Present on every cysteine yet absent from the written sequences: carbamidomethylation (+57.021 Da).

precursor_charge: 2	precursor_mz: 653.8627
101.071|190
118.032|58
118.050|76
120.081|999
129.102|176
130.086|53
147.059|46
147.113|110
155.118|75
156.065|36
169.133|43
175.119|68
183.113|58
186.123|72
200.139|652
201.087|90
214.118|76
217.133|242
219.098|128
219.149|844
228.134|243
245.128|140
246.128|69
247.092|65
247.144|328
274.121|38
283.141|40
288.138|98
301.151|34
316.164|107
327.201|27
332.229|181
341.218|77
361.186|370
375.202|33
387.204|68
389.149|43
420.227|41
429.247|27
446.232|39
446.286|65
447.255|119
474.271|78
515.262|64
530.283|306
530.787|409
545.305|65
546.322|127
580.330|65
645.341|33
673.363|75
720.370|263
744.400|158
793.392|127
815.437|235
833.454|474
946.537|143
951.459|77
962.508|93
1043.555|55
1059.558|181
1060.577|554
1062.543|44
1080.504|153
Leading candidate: unidentified
Observed mass: 1305.711 Da

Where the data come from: Experimental condition: method: data-dependent acquisition. The protease here was trypsin. Fragmentation was done with HCD.